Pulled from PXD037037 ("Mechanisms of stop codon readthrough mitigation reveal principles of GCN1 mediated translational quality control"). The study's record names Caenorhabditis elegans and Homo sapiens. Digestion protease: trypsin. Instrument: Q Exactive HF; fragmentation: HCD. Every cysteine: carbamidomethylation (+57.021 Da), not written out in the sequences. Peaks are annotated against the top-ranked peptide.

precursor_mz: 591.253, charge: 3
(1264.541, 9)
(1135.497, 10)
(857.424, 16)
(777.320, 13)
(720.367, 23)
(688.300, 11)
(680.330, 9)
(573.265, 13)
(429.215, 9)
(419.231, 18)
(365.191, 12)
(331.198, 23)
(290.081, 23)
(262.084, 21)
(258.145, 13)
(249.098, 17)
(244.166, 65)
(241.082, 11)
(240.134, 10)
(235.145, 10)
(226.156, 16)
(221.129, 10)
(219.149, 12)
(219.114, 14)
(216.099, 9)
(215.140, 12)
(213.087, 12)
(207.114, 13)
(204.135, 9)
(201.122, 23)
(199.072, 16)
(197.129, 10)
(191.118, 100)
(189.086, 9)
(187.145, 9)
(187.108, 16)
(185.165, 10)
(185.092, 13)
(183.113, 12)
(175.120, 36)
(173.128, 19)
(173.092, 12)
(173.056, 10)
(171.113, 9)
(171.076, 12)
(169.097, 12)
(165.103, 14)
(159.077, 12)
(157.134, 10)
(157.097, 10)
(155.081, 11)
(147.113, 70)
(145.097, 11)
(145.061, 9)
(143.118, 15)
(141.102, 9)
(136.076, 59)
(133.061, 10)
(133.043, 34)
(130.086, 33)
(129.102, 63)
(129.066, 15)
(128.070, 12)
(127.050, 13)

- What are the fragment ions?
  y1 147.113
y2 244.166
y3 331.198
y6 720.367
y7 857.424
y7²⁺ 429.215
y9 1135.497
y10 1264.541
y12²⁺ 777.320
b2 219.114
y1-H2O 129.102
y1-NH3 130.086
y2-H2O 226.156
y3-H2O²⁺ 157.097
y11-H2O²⁺ 688.300
a2 191.118
C(cam) immonium 133.043
Y immonium 136.076

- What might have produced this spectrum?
  AFCEEDYHNQFSPK (confident)

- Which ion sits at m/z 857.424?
  Peak m/z 857.424 -> y7: the last 7 residues (HNQFSPK), charge 1+.

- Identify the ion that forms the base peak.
  The signal at m/z 191.118 corresponds to a2, namely the first 2 residues (AF), charge 1+, minus CO.